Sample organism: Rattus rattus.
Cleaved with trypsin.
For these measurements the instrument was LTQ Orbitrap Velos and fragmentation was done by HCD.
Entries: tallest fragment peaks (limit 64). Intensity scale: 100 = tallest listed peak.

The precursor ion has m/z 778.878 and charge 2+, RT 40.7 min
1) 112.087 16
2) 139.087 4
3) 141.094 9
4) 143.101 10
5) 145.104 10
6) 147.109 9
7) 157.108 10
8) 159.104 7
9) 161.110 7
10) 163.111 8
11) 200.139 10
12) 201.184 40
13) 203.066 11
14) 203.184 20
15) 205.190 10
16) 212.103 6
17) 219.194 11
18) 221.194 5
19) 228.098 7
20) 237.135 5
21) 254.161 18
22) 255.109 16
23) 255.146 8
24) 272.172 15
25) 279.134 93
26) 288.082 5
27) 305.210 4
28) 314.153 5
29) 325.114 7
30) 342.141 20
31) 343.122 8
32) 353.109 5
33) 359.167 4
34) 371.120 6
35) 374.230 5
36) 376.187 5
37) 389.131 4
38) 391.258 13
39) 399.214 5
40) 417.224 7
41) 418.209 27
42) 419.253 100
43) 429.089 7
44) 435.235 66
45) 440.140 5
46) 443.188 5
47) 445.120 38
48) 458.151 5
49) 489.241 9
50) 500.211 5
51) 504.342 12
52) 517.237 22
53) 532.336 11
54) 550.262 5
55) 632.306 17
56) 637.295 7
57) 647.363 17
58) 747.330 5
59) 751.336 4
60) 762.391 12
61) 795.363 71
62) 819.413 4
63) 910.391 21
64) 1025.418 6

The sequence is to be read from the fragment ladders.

The neutral mass is 1555.741 Da for the 2+ precursor at m/z 778.878.

The y ions, taken from the C-terminus, build up from water plus a proton (19.018):
y2 279.134: +260.116 = a gap consistent with L/I + M(+15.99), or P + Y
y3 435.235: +156.101 = R
y4 550.262: +115.027 = D
y5 637.295: +87.033 = S
y7 795.363: +158.068 = a gap consistent with A + S, or G + T
y8 910.391: +115.028 = D
y9 1025.418: +115.027 = D
Last y ion to MH+: 531.33 = a gap consistent with A + R, or L/I + N, or Q + V, after taking off the terminal +304.21

b series, reading in from the N-terminus, initial value a proton (1.007):
b1 419.253: +418.246 = N with the terminal +304.21
b2 532.336: +113.083 = L/I
b3 647.363: +115.027 = D
b4 762.391: +115.028 = D
b5 819.413: +57.022 = G

The complement of y 637.295 lies 101.05 from b 819.413: T

Result: (itraq8)-NLDDGTSDR[260.116], incomplete where a mass is shown. Each L may be isoleucine.

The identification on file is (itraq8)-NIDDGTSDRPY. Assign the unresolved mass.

PY weighs 260.116, for the gap of 260.116.
Peptide mass: 1555.742 Da (calculated).

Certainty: 99%
What each peak is: 419.253 [b1]; 279.134 [y2]; 795.363 [y7]; 435.235 [y3]; 418.209 [y3-17]; 910.391 [y8]; 254.161 [RP internal]; 647.363 [b3]; 112.087 [imm(R-17)]; 391.258 [a1]; 762.391 [b4]; 504.342 [a2]; 532.336 [b2]; 203.066 [SD internal]; 417.224 [y3-18]; 637.295 [y5]; 1025.418 [y9]; 550.262 [y4]; 288.082 [DDG internal]; 389.131 [DDGT internal]; 819.413 [b5]; 305.210 [cleaved tag]; 359.167 [SDR internal]